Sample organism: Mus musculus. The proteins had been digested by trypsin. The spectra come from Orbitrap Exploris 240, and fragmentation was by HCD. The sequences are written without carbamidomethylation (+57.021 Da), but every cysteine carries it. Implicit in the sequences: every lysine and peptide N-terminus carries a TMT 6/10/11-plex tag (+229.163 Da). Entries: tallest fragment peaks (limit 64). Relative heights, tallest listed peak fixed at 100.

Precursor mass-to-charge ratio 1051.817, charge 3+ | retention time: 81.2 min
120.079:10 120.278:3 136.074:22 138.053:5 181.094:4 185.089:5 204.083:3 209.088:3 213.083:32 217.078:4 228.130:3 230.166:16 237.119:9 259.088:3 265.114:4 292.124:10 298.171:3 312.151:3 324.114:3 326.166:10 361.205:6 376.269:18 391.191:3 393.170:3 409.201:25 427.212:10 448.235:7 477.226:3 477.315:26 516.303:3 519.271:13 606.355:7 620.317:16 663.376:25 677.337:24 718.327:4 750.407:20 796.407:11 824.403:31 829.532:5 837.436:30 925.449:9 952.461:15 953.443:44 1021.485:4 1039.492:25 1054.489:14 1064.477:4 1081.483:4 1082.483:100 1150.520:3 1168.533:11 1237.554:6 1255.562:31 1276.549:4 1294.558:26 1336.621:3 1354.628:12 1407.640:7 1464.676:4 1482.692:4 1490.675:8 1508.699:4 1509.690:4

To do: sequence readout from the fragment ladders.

Precursor m/z 1051.817, charge 3+, neutral mass 3152.429 Da.

y series, read from the C-terminus, starting from water plus a proton (19.018):
y1 376.269: +357.251 = K(+229.16)
y2 477.315: +101.046 = T
y3 606.355: +129.040 = E
y4 663.376: +57.021 = G
y5 750.407: +87.031 = S
y6 837.436: +87.029 = S
y7 952.461: +115.025 = D
y8 1039.492: +87.031 = S
y9 1168.533: +129.041 = E
y10 1255.562: +87.029 = S
y11 1354.628: +99.066 = V
y12 1482.692: +128.064 = Q
From the final y ion to the whole peptide (MH+): 1670.74 = a stretch that the mass alone does not identify

b ladder, starting at 1.007 for a proton, read from the N-terminus:
b1 361.205: +360.198 = M with the terminal +229.16
b2 448.235: +87.030 = S
b3 519.271: +71.036 = A
b4 620.317: +101.046 = T
b5 677.337: +57.020 = G
b6 824.403: +147.066 = F
b7 953.443: +129.040 = E
b8 1082.483: +129.040 = E
b10 1294.558: +212.075 = a gap consistent with D + P
b11 1407.640: +113.082 = L/I
b12 1508.699: +101.059 = T

Across the two ladders, b 1508.699 to the complement of y 1482.692: 163.05 = Y

The steps fix MSATGFEE{212.075}LTYQVSESDSSGETK, where a mass stands for residues that they leave open. L stands for leucine or isoleucine, which have the same mass.

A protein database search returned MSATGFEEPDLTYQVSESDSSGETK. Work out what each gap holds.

212.075: PD, 212.080 by calculation
The peptide's calculated mass is 3152.475 Da.

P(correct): 99%
Labelled peaks:
120.08 → immonium F
136.07 → immonium Y
185.09 → int. PD-CO
213.08 → int. PD
217.08 → int. SE
228.13 → int. QV
230.17 → intact tag
237.12 → int. TY-CO
259.09 → int. EE
265.11 → int. TY
292.12 → int. YQ
326.17 → int. PDL
361.21 → b(1)
376.27 → y(1)
391.19 → int. YQV
393.17 → int. TYQ
427.21 → int. PDLT
448.24 → b(2)
477.32 → y(2)
519.27 → b(3)
606.36 → y(3)
620.32 → b(4)
663.38 → y(4)
677.34 → b(5)
718.33 → int. PDLTYQ
750.41 → y(5)
796.41 → a(6)
824.40 → b(6)
837.44 → y(6)
925.45 → a(7)
952.46 → y(7)
953.44 → b(7)
1021.49 → y(8)-H2O
1039.49 → y(8)
1054.49 → a(8)
1064.48 → b(8)-H2O
1082.48 → b(8)
1150.52 → y(9)-H2O
1168.53 → y(9)
1237.55 → y(10)-H2O
1255.56 → y(10)
1276.55 → b(10)-H2O
1294.56 → b(10)
1336.62 → y(11)-H2O
1354.63 → y(11)
1407.64 → b(11)
1464.68 → y(12)-H2O
1482.69 → y(12)
1490.68 → b(12)-H2O
1508.70 → b(12)
1509.69 → b(12) isotope